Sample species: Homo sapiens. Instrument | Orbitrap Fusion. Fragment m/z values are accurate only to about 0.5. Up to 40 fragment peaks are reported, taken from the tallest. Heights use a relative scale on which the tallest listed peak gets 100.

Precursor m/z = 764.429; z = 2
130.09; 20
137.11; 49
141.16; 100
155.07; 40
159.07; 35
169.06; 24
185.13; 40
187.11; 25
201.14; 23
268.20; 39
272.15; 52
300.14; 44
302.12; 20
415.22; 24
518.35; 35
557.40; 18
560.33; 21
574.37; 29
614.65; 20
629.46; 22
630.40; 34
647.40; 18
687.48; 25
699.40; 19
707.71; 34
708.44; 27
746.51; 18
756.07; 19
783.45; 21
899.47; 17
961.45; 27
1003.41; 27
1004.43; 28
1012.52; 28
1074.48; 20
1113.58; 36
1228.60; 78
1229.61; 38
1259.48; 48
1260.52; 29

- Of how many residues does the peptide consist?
  It contains 12 residues.

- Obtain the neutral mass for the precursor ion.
  1526.843 Da. Working: subtract the proton mass 1.00728 from the m/z, then multiply by 2.

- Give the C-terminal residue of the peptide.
  The residue is lysine (K).

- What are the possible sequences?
  IWDTTQK(+8.01)EHLLK(+8.01)
Certainty: 99%

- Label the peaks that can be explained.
  137.11 = y1-H2O+, 155.07 = y1+, 159.07 = immonium W, 268.20 = y2+, 272.15 = a2+, 300.14 = b2+, 415.22 = b3+, 518.35 = y4+, 557.40 = y9++, 574.37 = b9++, 647.40 = y5+, 687.48 = b11++, 707.71 = y11++, 783.45 = y6+, 1012.52 = y8+, 1113.58 = y9+, 1228.60 = y10+, 1229.61 = y10+ iso1

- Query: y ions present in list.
  y1, y2, y4, y5, y6, y8, y9, y10 and y11.

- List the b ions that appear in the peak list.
  b2, b3, b9 and b11.